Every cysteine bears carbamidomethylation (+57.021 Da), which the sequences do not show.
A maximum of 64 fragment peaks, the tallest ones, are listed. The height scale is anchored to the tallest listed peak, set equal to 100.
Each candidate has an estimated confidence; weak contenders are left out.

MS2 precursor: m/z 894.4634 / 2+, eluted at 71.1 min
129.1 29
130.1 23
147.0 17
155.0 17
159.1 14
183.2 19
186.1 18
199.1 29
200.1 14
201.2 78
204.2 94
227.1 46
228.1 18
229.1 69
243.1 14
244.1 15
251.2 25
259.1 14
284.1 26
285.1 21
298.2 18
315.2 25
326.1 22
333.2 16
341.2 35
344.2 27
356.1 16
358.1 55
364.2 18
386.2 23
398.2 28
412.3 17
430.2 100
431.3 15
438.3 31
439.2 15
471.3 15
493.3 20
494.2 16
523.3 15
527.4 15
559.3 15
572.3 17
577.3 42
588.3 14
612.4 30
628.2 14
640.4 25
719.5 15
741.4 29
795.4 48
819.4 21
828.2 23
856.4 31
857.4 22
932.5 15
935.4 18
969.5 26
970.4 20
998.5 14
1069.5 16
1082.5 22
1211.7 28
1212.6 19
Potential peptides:
1) VEELTFHLLEFPEGK [very strong, 99%]
PTMs: none
Calculated monoisotopic mass: 1786.9142 Da
Share of listed intensity explained: 50%
From protein: Calcium-independent phospholipase A2-gamma (PNPLA8, Q9NP80)
Location: 383-397
Organism: Homo sapiens
Neutral mass: 1786.912 Da
Residues the ladder does not order: V1-E2
Marked peaks: y_1-H2O (129.1); y_1 (147.0); y_2-H2O (186.1); a_2 (201.2); y_2 (204.2); b_2 (229.1); y_3-H2O (315.2); y_3 (333.2); b_3 (358.1); y_4 (430.2); y_4 iso1 (431.3); b_4 (471.3); y_5-H2O (559.3); b_5 (572.3); y_5 (577.3); b_6 (719.5); y_7 (819.4); b_7 (856.4); b_7 iso1 (857.4); y_8 (932.5); b_8 (969.5); b_8 iso1 (970.4); y_9 (1069.5); b_9 (1082.5); b_10 (1211.7); b_10 iso1 (1212.6)

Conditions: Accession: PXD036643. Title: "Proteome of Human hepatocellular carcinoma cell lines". The analysed material came from Homo sapiens. The sample: run type: fraction series; strain: HCCLM3; material: cultured cells; health: hepatocellular carcinoma; medium: DMEM with 10% fetal bovine serum; extract: whole-cell lysate tryptic peptides, high-pH reversed-phase fractionated; fraction: 4. Enzymatic digestion was performed using trypsin. Tandem mass spectra were obtained on Q Exactive HF by means of HCD fragmentation. Fragment m/z values are accurate only to about 0.5.